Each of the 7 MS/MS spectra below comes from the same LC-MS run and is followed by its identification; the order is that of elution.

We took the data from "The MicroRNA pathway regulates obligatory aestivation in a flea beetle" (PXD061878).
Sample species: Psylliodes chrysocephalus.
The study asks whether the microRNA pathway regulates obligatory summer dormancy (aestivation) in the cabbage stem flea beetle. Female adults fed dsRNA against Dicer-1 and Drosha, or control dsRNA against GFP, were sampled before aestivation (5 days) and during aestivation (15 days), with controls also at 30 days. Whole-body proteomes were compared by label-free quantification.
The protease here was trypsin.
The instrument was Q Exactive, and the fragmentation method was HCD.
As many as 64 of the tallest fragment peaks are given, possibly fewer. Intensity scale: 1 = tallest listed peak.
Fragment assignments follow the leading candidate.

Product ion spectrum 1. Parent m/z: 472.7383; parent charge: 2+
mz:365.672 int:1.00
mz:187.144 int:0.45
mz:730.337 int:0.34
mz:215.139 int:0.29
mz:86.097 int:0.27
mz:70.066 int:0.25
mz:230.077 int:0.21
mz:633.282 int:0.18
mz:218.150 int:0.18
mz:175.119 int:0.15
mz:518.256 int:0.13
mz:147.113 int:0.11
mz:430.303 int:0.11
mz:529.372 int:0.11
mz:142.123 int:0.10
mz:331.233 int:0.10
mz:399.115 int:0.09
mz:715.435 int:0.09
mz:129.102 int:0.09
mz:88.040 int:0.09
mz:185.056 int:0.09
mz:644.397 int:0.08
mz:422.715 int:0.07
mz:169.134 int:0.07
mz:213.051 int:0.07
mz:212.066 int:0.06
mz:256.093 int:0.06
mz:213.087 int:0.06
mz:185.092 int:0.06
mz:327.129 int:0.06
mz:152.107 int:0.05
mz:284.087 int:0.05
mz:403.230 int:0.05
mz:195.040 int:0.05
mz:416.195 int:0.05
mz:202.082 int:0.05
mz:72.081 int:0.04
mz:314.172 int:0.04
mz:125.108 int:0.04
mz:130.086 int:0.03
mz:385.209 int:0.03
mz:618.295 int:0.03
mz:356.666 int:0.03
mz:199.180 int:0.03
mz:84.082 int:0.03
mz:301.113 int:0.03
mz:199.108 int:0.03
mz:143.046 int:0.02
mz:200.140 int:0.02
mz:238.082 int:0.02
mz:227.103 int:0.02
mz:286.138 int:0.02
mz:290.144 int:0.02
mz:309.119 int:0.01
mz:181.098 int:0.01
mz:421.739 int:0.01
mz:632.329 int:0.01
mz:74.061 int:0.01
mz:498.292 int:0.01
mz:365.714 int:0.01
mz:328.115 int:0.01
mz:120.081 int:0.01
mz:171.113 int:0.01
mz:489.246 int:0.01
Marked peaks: y1 (175.119) | y2 (290.144) | y3 (403.230) | y4 (518.256) | y5 (633.282) | y6 (730.337) | y6^2 (365.672) | y7^2 (416.195) | b2 (215.139) | y6-H2O^2 (356.666) | a2 (187.144) | internal TP-CO (171.113) | internal TP-H2O (181.098) | internal PD-CO (185.092) | internal TP (199.108) | internal PD (213.087) | internal PDD (328.115) | imm(P) (70.066) | imm(T) (74.061) | imm(L/I) (86.097) | imm(D) (88.040)
Peptide: LTPDDIDR
Conf.: 0.99
Further peaks fit a co-eluting peptide: DNADVVIAK (2+, m/z 472.76): y1 (147.113) | y2 (218.150) | b2 (230.077) | b3 (301.113) | y3 (331.233) | y4 (430.303) | y5 (529.372) | y6 (644.397) | y7 (715.435)

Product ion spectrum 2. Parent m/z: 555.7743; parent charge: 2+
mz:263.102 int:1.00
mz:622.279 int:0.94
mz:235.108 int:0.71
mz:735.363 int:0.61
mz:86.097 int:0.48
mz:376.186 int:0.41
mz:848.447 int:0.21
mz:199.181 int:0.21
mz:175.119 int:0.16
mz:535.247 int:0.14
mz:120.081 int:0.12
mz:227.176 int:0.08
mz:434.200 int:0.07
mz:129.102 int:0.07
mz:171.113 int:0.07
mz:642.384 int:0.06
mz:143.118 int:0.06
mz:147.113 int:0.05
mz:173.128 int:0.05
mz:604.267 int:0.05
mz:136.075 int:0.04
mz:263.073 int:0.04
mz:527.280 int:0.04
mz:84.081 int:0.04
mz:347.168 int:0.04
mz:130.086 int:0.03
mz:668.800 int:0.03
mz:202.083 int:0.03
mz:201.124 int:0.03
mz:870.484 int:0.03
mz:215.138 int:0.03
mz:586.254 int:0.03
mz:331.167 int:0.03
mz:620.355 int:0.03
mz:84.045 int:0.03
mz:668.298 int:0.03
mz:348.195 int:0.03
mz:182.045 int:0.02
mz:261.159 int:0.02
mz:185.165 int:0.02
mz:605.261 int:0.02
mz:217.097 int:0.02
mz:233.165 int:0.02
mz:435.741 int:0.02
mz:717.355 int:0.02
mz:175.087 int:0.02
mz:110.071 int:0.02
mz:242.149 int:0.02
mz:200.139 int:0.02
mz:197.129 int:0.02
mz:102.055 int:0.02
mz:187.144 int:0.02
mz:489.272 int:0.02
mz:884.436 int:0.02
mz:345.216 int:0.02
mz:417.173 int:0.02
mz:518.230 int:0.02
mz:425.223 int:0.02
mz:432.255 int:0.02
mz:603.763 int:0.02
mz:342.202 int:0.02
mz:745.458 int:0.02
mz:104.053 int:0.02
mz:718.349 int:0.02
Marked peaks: y1 (175.119) | y3 (347.168) | y4 (434.200) | y5 (535.247) | y6 (622.279) | y7 (735.363) | y8 (848.447) | b2 (263.102) | b3 (376.186) | b4 (489.272) | y4-NH3 (417.173) | y6-H2O (604.267) | y7-H2O (717.355) | a2 (235.108) | a3 (348.195) | internal IS-CO (173.128) | internal LI-CO (199.181) | internal IS (201.124) | internal LI (227.176) | internal FL-CO (233.165) | internal FL (261.159) | imm(L/I) (86.097) | imm(F) (120.081)
Peptide: DFLISTSGDR
Conf.: 0.99

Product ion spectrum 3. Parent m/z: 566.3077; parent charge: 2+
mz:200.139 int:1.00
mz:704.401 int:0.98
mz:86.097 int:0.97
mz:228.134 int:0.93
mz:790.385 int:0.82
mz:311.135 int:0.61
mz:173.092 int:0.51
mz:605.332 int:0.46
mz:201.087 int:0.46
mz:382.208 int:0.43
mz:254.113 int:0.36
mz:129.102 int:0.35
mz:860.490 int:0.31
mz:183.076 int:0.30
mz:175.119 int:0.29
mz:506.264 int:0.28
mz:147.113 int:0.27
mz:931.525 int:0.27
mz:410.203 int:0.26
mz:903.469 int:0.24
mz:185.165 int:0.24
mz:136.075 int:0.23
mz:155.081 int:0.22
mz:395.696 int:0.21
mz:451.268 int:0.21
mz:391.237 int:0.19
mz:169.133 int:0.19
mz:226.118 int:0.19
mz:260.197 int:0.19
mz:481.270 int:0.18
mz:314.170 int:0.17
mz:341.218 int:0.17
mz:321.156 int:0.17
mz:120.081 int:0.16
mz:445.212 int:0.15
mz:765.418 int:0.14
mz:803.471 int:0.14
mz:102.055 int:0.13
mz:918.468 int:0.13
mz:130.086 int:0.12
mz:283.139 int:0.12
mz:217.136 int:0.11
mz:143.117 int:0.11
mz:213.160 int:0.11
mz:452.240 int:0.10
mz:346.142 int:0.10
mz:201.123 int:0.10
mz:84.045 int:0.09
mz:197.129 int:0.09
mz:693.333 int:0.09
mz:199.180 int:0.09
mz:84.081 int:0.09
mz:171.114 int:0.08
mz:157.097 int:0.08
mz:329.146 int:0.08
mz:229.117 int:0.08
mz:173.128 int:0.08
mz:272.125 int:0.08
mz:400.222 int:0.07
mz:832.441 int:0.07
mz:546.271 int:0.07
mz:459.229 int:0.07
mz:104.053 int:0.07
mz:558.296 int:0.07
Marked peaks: y1 (147.113) | y2 (260.197) | y3 (391.237) | y4 (506.264) | y5 (605.332) | y6 (704.401) | y7 (803.471) | y8 (860.490) | y9 (931.525) | b2 (201.087) | b3 (272.125) | b4 (329.146) | y1-H2O (129.102) | y1-NH3 (130.086) | b2-H2O (183.076) | b3-H2O (254.113) | b4-H2O (311.135) | b5-H2O (410.203) | a1 (102.055) | a2 (173.092) | internal GV (157.097) | internal AGV (228.134) | internal VVD (314.170) | internal VDM (346.142) | internal VVDM (445.212) | internal VDMI (459.229) | imm(E-H2O) (84.045) | imm(K-NH3) (84.081) | imm(L/I) (86.097) | imm(M) (104.053)
Peptide: EAAGVVVDMIK
Conf.: 0.99

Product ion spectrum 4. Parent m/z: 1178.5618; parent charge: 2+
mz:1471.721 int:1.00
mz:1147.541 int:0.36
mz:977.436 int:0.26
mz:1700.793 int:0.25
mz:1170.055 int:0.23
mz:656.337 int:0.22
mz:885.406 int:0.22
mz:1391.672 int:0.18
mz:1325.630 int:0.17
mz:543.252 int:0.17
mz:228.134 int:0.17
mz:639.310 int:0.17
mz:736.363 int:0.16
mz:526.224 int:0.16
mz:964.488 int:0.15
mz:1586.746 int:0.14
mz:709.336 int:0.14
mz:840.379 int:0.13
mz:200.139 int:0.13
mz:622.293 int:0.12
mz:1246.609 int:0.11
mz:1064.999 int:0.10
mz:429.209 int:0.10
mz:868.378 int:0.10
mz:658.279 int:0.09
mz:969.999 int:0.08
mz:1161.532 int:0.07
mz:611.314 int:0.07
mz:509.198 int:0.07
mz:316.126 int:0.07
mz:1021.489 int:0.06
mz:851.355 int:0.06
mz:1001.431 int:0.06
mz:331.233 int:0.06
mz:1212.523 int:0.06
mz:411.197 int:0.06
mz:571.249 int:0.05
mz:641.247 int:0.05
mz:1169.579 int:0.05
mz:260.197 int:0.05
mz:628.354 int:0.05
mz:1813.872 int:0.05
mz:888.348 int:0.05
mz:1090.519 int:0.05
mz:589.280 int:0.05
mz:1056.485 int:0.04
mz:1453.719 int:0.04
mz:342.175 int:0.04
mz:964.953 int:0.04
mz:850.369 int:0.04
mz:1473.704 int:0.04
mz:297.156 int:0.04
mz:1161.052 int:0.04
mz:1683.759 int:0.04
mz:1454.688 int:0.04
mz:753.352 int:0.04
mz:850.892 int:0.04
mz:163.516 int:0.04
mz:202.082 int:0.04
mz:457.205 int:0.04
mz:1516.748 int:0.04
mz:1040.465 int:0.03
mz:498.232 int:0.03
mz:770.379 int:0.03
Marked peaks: y2 (260.197) | y3 (331.233) | y6 (709.336) | y7 (840.379) | y8 (977.436) | y9 (1090.519) | y10 (1147.541) | y11 (1246.609) | y13 (1471.721) | y13^2 (736.363) | y14 (1586.746) | y15 (1700.793) | y15^2 (850.892) | y16 (1813.872) | y18^2 (1021.489) | y19^2 (1064.999) | b2 (228.134) | b4 (429.209) | b5 (543.252) | b6 (656.337) | b7 (770.379) | b8 (885.406) | b14 (1516.748) | y13-H2O (1453.719) | y13-NH3 (1454.688) | y15-NH3 (1683.759) | y19-NH3^2 (1056.485) | b3-H2O (297.156) | b4-H2O (411.197) | b5-NH3 (526.224) | b6-NH3 (639.310) | b7-NH3 (753.352) | b8-NH3 (868.378) | a2 (200.139) | precursor-NH3^2 (1170.055) | internal SN (202.082) | internal SNN (316.126) | internal NNI (342.175) | internal NIND (457.205)
Peptide: NLSNNINDPQVGIHMSC[+57.0215]MAIK
Conf.: 0.99

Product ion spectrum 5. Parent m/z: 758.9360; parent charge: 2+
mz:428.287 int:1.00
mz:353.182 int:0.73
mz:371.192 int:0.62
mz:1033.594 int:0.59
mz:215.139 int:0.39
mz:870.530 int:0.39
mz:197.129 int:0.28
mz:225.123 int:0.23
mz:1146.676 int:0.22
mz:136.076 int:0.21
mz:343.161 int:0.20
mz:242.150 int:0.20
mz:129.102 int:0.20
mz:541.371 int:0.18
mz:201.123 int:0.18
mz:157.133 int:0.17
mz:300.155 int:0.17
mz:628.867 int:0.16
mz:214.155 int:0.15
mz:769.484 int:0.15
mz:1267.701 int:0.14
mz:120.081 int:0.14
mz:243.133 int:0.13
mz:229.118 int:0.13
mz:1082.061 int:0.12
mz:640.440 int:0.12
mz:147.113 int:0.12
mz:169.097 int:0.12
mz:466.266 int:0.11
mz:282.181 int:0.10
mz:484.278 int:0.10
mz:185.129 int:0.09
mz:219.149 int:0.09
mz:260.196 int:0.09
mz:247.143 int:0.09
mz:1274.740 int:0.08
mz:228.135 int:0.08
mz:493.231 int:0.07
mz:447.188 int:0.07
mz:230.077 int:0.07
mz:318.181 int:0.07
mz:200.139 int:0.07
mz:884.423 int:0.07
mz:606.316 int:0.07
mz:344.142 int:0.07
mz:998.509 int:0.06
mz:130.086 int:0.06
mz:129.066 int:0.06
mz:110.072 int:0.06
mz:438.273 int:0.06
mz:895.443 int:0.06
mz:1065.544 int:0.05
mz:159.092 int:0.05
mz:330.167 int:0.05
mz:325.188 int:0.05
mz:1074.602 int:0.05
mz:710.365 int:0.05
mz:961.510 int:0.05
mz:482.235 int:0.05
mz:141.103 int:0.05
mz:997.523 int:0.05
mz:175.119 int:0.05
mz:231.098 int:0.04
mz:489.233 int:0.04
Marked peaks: y1 (147.113) | y2 (260.196) | y4 (428.287) | y5 (541.371) | y6 (640.440) | y7 (769.484) | y8 (870.530) | y9 (1033.594) | y10 (1146.676) | y11 (1274.740) | b2 (243.133) | b3 (371.192) | b4 (484.278) | y1-H2O (129.102) | y1-NH3 (130.086) | y11-H2O^2 (628.867) | b2-H2O (225.123) | b3-H2O (353.182) | b4-H2O (466.266) | a2 (215.139) | internal PA-CO (141.103) | internal AI-CO (157.133) | internal PA (169.097) | internal AI (185.129) | internal EV-CO (201.123) | internal IQ-CO (214.155) | internal EV (229.118) | internal TE (231.098) | internal IQ (242.150) | internal LPA (282.181) | internal TEV (330.167) | internal YTEV (493.231) | imm(Y) (136.076)
Peptide: EIQIYTEVLPAIK
Conf.: 0.99

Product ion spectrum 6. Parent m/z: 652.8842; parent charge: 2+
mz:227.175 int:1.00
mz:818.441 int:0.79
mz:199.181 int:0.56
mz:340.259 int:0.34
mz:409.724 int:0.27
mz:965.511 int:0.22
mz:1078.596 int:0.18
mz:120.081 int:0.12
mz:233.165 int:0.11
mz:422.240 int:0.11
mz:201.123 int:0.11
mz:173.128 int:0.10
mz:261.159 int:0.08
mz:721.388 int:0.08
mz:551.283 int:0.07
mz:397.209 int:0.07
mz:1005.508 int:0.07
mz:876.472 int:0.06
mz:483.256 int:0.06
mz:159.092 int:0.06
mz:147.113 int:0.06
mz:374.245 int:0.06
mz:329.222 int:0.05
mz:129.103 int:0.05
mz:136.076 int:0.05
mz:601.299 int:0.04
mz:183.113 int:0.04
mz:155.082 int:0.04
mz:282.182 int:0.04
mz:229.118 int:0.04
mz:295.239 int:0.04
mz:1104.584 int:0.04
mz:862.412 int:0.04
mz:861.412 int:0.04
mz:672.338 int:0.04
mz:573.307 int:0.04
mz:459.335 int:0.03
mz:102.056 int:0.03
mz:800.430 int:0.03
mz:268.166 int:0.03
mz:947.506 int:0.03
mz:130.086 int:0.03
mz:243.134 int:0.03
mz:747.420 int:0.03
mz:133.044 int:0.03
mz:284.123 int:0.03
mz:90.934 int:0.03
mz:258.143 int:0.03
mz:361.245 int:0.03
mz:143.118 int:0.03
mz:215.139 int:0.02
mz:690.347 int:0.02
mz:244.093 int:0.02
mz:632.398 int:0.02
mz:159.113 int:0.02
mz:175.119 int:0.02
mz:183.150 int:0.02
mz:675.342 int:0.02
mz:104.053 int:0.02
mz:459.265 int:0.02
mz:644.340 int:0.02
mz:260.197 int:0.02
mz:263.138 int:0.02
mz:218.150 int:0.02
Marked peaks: y1 (147.113) | y2 (218.150) | y4 (422.240) | y5 (551.283) | y7 (721.388) | y8 (818.441) | y8^2 (409.724) | y9 (965.511) | y9^2 (483.256) | y10 (1078.596) | b2 (227.175) | b3 (340.259) | y1-H2O (129.103) | y1-NH3 (130.086) | y2-NH3 (201.123) | y8-H2O (800.430) | y9-H2O (947.506) | a2 (199.181) | internal PG (155.082) | internal IE-CO (215.139) | internal LF-CO (233.165) | internal IE (243.134) | internal LF (261.159) | internal PGI (268.166) | internal LLF (374.245) | internal PGIE (397.209) | internal PGIEGF (601.299) | imm(E) (102.056) | imm(F) (120.081)
Peptide: ILLFPGIEGFAK
Conf.: 0.99

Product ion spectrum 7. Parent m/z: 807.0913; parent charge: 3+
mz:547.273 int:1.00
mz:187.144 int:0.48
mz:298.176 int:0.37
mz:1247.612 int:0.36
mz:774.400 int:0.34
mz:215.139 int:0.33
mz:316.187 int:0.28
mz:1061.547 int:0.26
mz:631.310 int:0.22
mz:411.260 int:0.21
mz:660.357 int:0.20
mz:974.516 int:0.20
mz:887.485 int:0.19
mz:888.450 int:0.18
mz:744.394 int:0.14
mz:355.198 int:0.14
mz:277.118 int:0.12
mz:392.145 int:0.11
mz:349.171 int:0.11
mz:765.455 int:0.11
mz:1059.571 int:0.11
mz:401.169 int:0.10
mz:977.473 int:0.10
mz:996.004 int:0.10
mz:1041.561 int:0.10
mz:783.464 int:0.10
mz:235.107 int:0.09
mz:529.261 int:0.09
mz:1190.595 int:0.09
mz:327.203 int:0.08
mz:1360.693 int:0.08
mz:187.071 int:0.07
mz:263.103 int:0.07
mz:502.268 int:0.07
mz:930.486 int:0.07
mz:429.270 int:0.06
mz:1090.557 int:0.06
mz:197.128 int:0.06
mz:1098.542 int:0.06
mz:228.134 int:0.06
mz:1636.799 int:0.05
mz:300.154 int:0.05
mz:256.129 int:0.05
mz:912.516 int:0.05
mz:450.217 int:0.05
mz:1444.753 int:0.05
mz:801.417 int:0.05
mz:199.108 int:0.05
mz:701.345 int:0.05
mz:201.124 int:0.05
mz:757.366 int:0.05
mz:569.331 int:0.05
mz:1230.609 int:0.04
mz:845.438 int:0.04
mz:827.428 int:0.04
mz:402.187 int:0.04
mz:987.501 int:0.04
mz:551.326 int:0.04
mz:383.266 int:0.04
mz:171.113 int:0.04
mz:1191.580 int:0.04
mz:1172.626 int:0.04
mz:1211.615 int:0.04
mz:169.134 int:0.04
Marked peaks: y3 (349.171) | y4 (450.217) | y5 (547.273) | y6 (660.357) | y7 (774.400) | y8 (887.485) | y9 (974.516) | y10 (1061.547) | y11 (1190.595) | y12 (1247.612) | y13 (1360.693) | y15 (1636.799) | y19^2 (996.004) | b2 (215.139) | b3 (316.187) | b4 (429.270) | b8 (783.464) | b10 (1059.571) | y5-H2O (529.261) | y7-NH3 (757.366) | b2-H2O (197.128) | b3-H2O (298.176) | b4-H2O (411.260) | b8-H2O (765.455) | b9-H2O (912.516) | b10-H2O (1041.561) | a2 (187.144) | precursor-NH3^3 (801.417) | internal IG (171.113) | internal GE (187.071) | internal PT (199.108) | internal SL (201.124) | internal LN (228.134) | internal PTG (256.129) | internal FE (277.118) | internal EIG (300.154) | internal PTGV (355.198) | internal PTSD (401.169) | internal PTGVF (502.268) | internal PTGVFE (631.310)
Peptide: TLTLPTGVFEIGESSLNLPTSDK
Conf.: 0.99